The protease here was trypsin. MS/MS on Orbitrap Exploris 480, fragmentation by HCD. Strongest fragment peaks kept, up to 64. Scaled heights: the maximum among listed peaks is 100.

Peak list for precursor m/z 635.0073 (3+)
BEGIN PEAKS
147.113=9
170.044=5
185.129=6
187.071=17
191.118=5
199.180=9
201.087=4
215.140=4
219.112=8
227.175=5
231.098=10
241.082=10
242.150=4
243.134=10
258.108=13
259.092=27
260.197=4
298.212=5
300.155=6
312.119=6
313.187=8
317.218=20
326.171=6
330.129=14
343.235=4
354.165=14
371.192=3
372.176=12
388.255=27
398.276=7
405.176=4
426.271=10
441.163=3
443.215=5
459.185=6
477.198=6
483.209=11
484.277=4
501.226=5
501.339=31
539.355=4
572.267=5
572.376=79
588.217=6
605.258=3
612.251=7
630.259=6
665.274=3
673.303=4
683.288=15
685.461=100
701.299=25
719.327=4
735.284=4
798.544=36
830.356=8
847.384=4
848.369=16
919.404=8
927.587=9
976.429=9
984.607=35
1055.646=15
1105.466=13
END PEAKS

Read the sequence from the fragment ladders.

The precursor at m/z 635.0073 with charge 3+ has a neutral mass of 1902.000 Da.

y series from the C-terminal end, starting value H2O + H+ (19.018):
y1 147.113: +128.095 = K
y2 260.197: +113.084 = L/I
y3 317.218: +57.021 = G
y4 388.255: +71.037 = A
y5 501.339: +113.084 = L/I
y6 572.376: +71.037 = A
y7 685.461: +113.085 = L/I
y8 798.544: +113.083 = L/I
y9 927.587: +129.043 = E
y10 984.607: +57.020 = G
y11 1055.646: +71.039 = A
Last y ion to whole peptide (MH+): 847.36 = residues not identified by this step

b series, N-terminal end first, starting from the mass of a proton (1.007):
b2 259.092: +258.085 = a gap consistent with E + E
b3 372.176: +113.084 = L/I
b5 630.259: +258.083 = a gap consistent with E + E
b6 701.299: +71.040 = A
b7 848.369: +147.070 = F
b8 919.404: +71.035 = A
b9 976.429: +57.025 = G
b10 1105.466: +129.037 = E

So far the sequence reads <258.085>L<258.083>AFAGELLALAGLK, with masses in place of the unread parts. I and L are not distinguished.

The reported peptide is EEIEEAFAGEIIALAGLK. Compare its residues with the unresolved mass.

- EE: calculated 258.085, observed 258.085
- EE: calculated 258.085, observed 258.083
Calculated mass 1901.999 Da; observed 1902.000 Da.

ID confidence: 0.99
Ions assigned:
mz,ion
147.113,y1
260.197,y2
317.218,y3
388.255,y4
501.339,y5
572.376,y6
685.461,y7
343.235,y7^2+
798.544,y8
927.587,y9
984.607,y10
1055.646,y11
259.092,b2
372.176,b3
630.259,b5
701.299,b6
848.369,b7
919.404,b8
976.429,b9
1105.466,b10
241.082,b2-18
354.165,b3-18
483.209,b4-18
612.251,b5-18
683.288,b6-18
830.356,b7-18
231.098,a2
673.303,a6
185.129,internal IA
187.071,internal GE
191.118,internal AF-28
199.180,internal II-28
201.087,internal EA
215.140,internal EI-28
219.112,internal AF
227.175,internal II
242.150,internal LAG
243.134,internal EI
258.108,internal AGE
298.212,internal IIA
300.155,internal GEI
312.119,internal EEA-18
313.187,internal ALAG
330.129,internal EEA
371.192,internal AGEI
405.176,internal FAGE
443.215,internal IEEA
477.198,internal EEAF